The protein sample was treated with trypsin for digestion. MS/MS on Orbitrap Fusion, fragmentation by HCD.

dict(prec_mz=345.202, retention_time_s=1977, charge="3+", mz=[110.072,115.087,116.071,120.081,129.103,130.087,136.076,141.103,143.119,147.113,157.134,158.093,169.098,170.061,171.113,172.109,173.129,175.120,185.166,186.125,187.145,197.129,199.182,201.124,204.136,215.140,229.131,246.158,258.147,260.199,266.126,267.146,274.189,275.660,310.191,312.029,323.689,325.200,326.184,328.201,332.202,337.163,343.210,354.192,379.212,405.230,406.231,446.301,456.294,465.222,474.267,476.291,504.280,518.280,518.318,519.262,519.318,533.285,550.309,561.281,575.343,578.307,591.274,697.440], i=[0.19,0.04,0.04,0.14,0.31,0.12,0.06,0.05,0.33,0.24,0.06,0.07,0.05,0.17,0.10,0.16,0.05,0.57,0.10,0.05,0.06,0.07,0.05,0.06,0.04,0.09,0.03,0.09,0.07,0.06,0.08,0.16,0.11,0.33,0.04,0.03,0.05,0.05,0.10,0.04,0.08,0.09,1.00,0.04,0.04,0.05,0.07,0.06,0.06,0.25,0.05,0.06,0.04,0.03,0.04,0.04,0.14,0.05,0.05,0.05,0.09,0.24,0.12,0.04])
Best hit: AQHQLLPAR (prob. 0.99)
Mods: none | Cleavages seen: 6 of 8 | Precursor neutral mass: 1032.584 Da
Fragment ions:
110.072 imm H
141.103 int PA-CO
158.093 y1-NH3+
169.098 int PA
172.109 y3++
175.120 y1+
229.131 y2-NH3+
246.158 y2+
266.126 int QH
325.200 y3-H2O+
326.184 y3-NH3+
337.163 b3+
343.210 y3+
379.212 int HQL
456.294 y4+
465.222 b4+
550.309 a5+
561.281 b5-NH3+
578.307 b5+
697.440 y6+